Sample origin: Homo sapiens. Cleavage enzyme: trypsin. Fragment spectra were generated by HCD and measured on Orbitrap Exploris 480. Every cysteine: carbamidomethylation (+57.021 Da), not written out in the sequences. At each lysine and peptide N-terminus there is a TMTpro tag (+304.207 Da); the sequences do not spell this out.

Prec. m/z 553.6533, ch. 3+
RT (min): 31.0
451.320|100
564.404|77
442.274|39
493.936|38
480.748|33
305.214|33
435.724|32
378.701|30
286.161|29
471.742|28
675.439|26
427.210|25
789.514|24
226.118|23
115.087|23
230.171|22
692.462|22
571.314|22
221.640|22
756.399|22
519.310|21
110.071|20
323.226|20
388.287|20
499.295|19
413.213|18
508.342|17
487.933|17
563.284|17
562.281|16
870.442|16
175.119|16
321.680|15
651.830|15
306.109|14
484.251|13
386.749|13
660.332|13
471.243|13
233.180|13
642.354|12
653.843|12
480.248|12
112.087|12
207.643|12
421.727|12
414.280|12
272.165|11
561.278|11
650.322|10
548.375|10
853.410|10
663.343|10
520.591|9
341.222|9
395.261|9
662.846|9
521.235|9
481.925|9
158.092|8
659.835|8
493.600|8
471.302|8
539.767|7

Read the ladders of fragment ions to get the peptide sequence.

Charge 3+ and m/z 553.6533 put the neutral mass of the precursor at 1657.938 Da.

y series read C-terminus first; origin at water plus a proton (19.018):
y1 451.320: +432.302 = K(+304.21)
y2 564.404: +113.084 = L/I
y3 692.462: +128.058 = Q
y4 789.514: +97.052 = P
End of the y ladder to MH+: 869.43 = a stretch of undetermined residues

b ions in order from the N-terminus, measured from a proton (1.007):
b1 442.274: +441.267 = H with the terminal +304.21
b2 571.314: +129.040 = E
b3 642.354: +71.040 = A
b4 756.399: +114.045 = N
b5 870.442: +114.043 = N

We match the spectrum to HEANNPQLK, calculated mass 1657.940 Da. The ladders do not distinguish L from I.

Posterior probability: 99%
Annotation: y1 451.320; y2 564.404; b1 442.274; intact tag 305.214; b5²⁺ 435.724; b4²⁺ 378.701; b2²⁺ 286.161; y3-NH3 675.439; b5-NH3²⁺ 427.210; y4 789.514; PQ internal 226.118; y3 692.462; b2 571.314; b1²⁺ 221.640; b4 756.399; immonium H 110.071; b5 870.442; b3²⁺ 321.680; b6²⁺ 484.251; y4-NH3²⁺ 386.749; b3 642.354; a1 414.280; b5-NH3 853.410; y4²⁺ 395.261; b7-NH3²⁺ 539.767